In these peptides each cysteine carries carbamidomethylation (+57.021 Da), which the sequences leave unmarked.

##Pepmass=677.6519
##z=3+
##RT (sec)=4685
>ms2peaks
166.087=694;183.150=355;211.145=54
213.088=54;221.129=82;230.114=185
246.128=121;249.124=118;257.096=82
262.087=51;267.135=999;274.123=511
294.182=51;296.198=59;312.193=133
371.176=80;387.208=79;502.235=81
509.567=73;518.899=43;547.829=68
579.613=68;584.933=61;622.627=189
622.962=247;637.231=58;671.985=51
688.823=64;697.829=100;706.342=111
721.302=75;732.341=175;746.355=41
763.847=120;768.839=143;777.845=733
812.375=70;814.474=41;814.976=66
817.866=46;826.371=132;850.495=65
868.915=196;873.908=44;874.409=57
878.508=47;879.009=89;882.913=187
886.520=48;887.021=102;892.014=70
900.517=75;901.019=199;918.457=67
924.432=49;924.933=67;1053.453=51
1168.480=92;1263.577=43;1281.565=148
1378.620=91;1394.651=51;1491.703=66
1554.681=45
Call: ICIDKKCPDYTCPITF
Probability correct: 0.99
Elemental formula: C89H139N21O27S3
Calculated mass: 2029.9311 Da
Precursor mass error: +1.3 ppm
Matched intensity: 61%
Cleavages seen: 9 of 15
Taxon: Homo sapiens
Precursor neutral mass: 2029.934 Da
Specificity: one end was not made by the enzyme
Residues the ladder does not order: I1-C2, K5-C7, P8-T11
Explained peaks: 166.09 -> y1; 183.15 -> internal PI-CO; 211.15 -> internal PI; 213.09 -> internal PD; 246.13 -> a2; 249.12 -> y2-H2O; 262.09 -> internal TC; 267.14 -> y2; 274.12 -> b2; 294.18 -> internal PIT-H2O; 312.19 -> internal PIT; 371.18 -> internal CPI; 387.21 -> b3; 502.24 -> b4; 637.23 -> internal PDYTC; 671.99 -> parent-NH3^3; 688.82 -> b11-H2O^2; 697.83 -> b11^2; 768.84 -> b12-H2O^2; 777.85 -> b12^2; 826.37 -> b13^2; 873.91 -> b14-H2O^2; 874.41 -> b14-H2O^2 M+1; 882.91 -> b14^2; 918.46 -> b7; 924.43 -> b15-H2O^2; 924.93 -> b15-H2O^2 M+1; 1394.65 -> b11; 1554.68 -> b12

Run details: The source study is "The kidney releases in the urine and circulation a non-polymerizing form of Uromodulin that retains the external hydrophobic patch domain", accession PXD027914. Derived from Homo sapiens. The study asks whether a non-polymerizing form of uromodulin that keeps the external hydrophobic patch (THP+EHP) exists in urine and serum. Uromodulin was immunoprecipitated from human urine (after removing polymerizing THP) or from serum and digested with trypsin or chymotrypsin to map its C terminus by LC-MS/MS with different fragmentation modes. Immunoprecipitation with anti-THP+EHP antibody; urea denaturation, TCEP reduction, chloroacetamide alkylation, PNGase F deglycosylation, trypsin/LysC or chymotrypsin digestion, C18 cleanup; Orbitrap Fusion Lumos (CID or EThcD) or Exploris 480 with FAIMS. The sample: method: Orbitrap Fusion Lumos, chymotrypsin digest, EThcD. The digest was prepared with chymotrypsin. Fragmentation mode: HCD.